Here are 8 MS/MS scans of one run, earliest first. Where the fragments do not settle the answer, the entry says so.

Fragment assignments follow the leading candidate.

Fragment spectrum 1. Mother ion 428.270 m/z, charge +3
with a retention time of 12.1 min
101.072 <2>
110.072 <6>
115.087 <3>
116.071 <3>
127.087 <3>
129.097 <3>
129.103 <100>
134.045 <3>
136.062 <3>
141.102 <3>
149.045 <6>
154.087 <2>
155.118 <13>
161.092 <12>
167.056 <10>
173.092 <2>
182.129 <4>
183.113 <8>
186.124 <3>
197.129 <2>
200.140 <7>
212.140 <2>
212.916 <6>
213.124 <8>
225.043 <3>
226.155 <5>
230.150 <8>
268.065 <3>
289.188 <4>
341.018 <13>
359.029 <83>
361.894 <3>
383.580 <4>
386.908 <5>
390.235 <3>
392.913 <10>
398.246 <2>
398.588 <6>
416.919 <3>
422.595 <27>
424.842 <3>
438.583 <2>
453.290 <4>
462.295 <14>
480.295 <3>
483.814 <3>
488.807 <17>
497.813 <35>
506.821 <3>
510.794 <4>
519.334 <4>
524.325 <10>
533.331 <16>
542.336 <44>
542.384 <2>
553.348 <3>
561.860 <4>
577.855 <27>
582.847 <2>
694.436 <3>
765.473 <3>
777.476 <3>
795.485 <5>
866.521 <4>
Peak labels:
mz,ion
542.34,y10^2
497.81,b9^2
577.86,y11^2
422.60,parent-NH3^3
488.81,b9-H2O^2
533.33,y10-H2O^2
161.09,y2
183.11,b2-NH3
200.14,b2
289.19,y3
453.29,b4
182.13,b2-H2O
561.86,b10^2
694.44,PRKQLA internal
361.89,y10^3
553.35,b10-NH3^2
390.24,y4
101.07,Q immonium
Interpretation: KAPRKQLATKAA - 0.99
Molecular formula: C56H103N19O15
Intensity explained: 36%

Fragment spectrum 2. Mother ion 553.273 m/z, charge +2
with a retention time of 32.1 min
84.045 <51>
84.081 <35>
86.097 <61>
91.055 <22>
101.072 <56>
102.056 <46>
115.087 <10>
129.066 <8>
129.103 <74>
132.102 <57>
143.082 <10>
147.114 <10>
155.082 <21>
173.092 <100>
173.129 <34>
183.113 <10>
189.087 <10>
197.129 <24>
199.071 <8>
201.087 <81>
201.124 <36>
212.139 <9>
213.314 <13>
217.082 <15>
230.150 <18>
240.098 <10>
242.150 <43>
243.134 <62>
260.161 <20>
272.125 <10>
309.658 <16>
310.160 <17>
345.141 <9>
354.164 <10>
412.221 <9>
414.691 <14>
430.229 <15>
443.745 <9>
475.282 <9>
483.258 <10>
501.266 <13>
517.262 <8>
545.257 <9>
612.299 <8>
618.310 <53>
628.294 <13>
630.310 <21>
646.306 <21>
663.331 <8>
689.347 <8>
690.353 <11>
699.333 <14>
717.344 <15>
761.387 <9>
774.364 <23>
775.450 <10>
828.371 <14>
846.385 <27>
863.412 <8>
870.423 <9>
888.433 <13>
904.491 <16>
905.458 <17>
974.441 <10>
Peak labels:
mz,ion
173.09,a2
201.09,b2
243.13,y2-NH3
86.10,L/I immonium
132.10,y1
101.07,Q immonium
84.05,E-H2O immonium
102.06,E immonium
242.15,y2-H2O
84.08,K-NH3 immonium
846.39,b8
630.31,b6
260.16,y2
230.15,TK internal
905.46,y8
717.34,b7
430.23,b4
217.08,ES internal
414.69,b8-H2O^2
828.37,b8-H2O
699.33,b7-H2O
888.43,y8-NH3
501.27,b5
483.26,b5-H2O
189.09,ES-CO internal
974.44,b9
212.14,TK-H2O internal
345.14,SEQ internal
412.22,b4-H2O
199.07,ES-H2O internal
689.35,a7
612.30,b6-H2O
Interpretation: AETKAESEQL - 0.99
Molecular formula: C45H76N12O20
Intensity explained: 62%

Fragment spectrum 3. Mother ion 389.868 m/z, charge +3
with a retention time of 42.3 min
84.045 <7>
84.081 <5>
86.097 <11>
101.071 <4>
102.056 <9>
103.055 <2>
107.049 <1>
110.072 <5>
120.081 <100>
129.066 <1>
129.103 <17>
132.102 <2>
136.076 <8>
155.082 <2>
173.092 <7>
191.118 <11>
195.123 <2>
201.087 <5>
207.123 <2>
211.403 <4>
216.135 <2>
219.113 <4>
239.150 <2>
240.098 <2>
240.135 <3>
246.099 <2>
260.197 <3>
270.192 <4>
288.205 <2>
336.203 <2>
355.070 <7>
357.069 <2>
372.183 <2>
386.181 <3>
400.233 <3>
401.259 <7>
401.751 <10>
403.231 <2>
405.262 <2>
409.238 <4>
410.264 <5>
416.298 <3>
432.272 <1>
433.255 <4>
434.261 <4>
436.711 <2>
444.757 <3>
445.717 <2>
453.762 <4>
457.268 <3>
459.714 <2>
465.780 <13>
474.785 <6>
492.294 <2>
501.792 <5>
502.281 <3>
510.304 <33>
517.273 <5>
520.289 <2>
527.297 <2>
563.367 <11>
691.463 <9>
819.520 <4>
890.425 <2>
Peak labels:
mz,ion
120.08,F immonium
86.10,L/I immonium
102.06,E immonium
84.05,E-H2O immonium
84.08,K-NH3 immonium
434.26,y4
240.14,b2-H2O
260.20,y2
132.10,y1
Interpretation: KEFEEASSKL - 0.70
Further peaks fit a co-eluting peptide: RLYSENDRL (3+, m/z 389.20): b2 270.19, y2 288.21, y3 403.23, b3 433.26, y4 517.27, b4 520.29

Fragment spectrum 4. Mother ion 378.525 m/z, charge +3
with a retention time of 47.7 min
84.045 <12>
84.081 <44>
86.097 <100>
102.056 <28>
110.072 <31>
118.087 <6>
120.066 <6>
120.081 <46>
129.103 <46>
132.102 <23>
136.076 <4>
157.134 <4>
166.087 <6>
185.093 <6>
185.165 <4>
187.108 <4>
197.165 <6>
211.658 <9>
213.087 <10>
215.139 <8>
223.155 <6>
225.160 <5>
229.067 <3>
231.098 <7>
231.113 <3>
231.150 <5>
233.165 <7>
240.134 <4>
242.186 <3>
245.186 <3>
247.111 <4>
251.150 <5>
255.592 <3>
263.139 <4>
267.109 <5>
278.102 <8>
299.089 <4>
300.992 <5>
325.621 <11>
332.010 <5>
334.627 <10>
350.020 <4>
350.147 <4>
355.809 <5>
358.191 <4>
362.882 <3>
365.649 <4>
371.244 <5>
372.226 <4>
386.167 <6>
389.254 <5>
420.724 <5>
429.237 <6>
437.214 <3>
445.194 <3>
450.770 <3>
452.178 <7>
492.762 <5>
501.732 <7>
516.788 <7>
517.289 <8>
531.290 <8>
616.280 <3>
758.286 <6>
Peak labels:
mz,ion
86.10,L/I immonium
110.07,H immonium
102.06,E immonium
132.10,y1
84.05,E-H2O immonium
215.14,a2
501.73,b8^2
445.19,b7^2
437.21,y7-H2O^2
245.19,y2
Interpretation: LEEENHHLL - 0.55

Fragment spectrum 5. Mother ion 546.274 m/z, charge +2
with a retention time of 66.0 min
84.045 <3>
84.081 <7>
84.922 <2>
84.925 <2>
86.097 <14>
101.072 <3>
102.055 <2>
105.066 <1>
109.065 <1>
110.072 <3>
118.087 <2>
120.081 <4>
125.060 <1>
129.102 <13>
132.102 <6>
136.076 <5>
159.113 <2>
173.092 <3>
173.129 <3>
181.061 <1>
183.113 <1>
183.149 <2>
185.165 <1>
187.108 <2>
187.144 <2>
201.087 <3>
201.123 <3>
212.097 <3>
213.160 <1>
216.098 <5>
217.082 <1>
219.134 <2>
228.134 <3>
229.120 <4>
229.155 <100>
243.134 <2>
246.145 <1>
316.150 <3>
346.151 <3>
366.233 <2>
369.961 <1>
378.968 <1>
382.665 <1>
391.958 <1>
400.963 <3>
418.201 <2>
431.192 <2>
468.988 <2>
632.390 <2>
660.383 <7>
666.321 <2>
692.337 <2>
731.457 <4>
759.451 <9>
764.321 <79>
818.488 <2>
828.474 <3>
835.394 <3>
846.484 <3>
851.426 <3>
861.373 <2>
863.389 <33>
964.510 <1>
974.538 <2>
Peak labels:
mz,ion
229.16,y2
764.32,b6
863.39,b7
86.10,L/I immonium
132.10,y1
120.08,F immonium
84.05,E-H2O immonium
835.39,a7
102.06,E immonium
382.67,b6^2
217.08,ES internal
Interpretation: FERESDVPL - 0.85
Molecular formula: C48H74N12O17
Intensity explained: 63%

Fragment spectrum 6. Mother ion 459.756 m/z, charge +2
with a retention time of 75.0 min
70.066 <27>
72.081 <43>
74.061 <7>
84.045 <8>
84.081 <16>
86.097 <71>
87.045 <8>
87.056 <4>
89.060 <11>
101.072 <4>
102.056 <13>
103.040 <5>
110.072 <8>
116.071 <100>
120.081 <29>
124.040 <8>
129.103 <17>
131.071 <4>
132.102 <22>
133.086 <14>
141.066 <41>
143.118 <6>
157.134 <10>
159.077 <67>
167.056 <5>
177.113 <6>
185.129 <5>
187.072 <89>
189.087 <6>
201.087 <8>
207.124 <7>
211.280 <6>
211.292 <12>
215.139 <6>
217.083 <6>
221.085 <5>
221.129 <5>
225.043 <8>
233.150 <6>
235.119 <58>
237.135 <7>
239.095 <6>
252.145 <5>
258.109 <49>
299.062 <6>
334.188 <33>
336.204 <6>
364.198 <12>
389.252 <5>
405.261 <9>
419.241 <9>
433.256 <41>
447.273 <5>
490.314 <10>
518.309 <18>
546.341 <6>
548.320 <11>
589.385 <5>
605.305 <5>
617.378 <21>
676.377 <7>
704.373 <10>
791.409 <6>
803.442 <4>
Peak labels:
mz,ion
116.07,y1
187.07,b2
86.10,L/I immonium
159.08,a2
235.12,PH internal
258.11,b3
72.08,V immonium
433.26,y4-H2O
334.19,PHV internal
70.07,P immonium
102.06,E immonium
548.32,y5
157.13,AL-CO internal
704.37,b7
419.24,ALPH internal
84.05,E-H2O immonium
110.07,H immonium
201.09,EA internal
207.12,PH-CO internal
237.14,HV internal
676.38,a7
336.20,HVV internal
215.14,y2
605.31,b6
185.13,AL internal
447.27,LPHV internal
803.44,b8
Interpretation: GEALPHVVP - 0.99
Molecular formula: C42H67N11O12
Intensity explained: 66%

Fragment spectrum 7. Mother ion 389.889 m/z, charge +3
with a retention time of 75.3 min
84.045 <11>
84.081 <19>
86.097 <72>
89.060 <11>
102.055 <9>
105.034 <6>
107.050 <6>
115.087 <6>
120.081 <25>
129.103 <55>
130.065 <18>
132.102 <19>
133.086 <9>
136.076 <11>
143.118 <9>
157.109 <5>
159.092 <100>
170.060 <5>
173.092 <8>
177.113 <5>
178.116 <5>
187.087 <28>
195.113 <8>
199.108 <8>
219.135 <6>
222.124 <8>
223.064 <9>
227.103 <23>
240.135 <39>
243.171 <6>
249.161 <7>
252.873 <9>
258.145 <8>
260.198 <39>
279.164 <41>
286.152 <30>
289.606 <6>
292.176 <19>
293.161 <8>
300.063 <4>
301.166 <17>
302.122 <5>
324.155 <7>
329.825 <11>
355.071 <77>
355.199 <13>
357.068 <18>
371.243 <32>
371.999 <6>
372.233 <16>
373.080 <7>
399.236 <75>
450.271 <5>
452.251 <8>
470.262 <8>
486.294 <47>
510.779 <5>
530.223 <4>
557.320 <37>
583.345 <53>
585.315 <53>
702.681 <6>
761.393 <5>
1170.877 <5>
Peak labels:
mz,ion
159.09,W immonium
399.24,b3
86.10,L/I immonium
585.32,b4
583.35,y5
486.29,y4
260.20,y2
240.14,EK-H2O internal
557.32,a4
371.24,a3
286.15,b2
227.10,PE internal
292.18,y5^2
84.08,K-NH3 immonium
132.10,y1
355.20,PEK internal
84.05,E-H2O immonium
102.06,E immonium
199.11,PE-CO internal
195.11,PP internal
258.15,EK internal
452.25,PPEK internal
293.16,b4^2
324.16,PPE internal
243.17,y2-NH3
Interpretation: RELWPPEKL - 0.99
Molecular formula: C55H86N14O14
Intensity explained: 60%

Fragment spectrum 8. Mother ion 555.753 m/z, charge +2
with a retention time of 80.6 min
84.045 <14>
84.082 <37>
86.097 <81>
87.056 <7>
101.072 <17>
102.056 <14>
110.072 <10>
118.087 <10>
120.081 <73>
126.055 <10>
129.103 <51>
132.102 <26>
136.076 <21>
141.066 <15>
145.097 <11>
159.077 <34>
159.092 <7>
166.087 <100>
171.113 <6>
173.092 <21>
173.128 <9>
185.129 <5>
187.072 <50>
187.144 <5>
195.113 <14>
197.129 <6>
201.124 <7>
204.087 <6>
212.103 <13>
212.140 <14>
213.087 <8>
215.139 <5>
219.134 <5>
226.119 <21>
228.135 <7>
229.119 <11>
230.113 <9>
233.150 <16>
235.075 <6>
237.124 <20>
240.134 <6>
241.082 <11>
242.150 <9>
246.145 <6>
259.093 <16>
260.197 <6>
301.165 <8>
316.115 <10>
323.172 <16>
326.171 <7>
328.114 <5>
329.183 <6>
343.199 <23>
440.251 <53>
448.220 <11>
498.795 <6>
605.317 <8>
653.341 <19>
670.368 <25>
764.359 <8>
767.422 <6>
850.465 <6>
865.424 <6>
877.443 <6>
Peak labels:
mz,ion
166.09,y1
86.10,L/I immonium
120.08,F immonium
187.07,b2
159.08,a2
343.20,LQT internal
237.12,y2
101.07,Q immonium
102.06,E immonium
84.05,E-H2O immonium
448.22,y4-H2O
316.12,b3
329.18,SLQ internal
Interpretation: GEEESLQTAF - 0.65 or TSYMPGMPGGI - 0.10

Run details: The sample originates from Homo sapiens. The study examines how knocking out single genes of the HLA class I antigen processing and presentation machinery (B2M, TAP1, TAP2, TAPBP, IRF2, PDIA3, ERAP1, GANAB, SPPL3, CANX, CALR) in isogenic HAP1 cells changes the presented immunopeptidome compared with wild type cells. Three biological replicates per clone were immunoprecipitated for HLA-I peptides and measured by DDA and DIA, alongside shotgun proteomics. Sample details: strain: HAP1; material: cultured cells; extract: HLA class I immunopeptides (W6/32 immunoprecipitation). The peptides were not produced by a protease digestion step. Instrument: Q Exactive HF (fragmentation by HCD).